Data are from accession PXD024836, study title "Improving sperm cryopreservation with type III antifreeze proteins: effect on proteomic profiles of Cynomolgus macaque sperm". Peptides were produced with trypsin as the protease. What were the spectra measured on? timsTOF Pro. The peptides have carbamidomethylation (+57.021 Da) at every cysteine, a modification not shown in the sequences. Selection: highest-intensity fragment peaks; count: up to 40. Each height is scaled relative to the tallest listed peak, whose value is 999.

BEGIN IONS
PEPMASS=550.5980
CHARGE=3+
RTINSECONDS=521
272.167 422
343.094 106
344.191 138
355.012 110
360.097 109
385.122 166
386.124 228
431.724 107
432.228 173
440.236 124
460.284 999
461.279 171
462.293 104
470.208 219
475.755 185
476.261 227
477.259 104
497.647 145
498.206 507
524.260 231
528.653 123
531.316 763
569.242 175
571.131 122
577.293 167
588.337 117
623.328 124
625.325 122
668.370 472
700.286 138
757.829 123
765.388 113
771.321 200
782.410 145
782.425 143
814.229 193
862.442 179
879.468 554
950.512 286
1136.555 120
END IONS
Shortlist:
#1 SCHLAMAPNHAVVSR	99%
PTMs: only the fixed ones
Precursor error: -12.4 ppm
Matched intensity: 61%
Bond coverage: 9 of 14
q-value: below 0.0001
Measured neutral mass: 1648.772 Da
Residues whose order the peaks leave open: S1-H3, V12-R15
Labelled peaks: 460.284 y4 | 531.316 y5 | 668.370 y6 | 782.425 y7 | 879.468 y8 | 440.236 y8^2+ | 950.512 y9 | 475.755 y9^2+ | 385.122 b3 | 498.206 b4 | 569.242 b5 | 700.286 b6 | 771.321 b7 | 344.191 y3-17 | 765.388 y7-17 | 862.442 y8-17 | 431.724 y8-17^2+ | 470.208 a4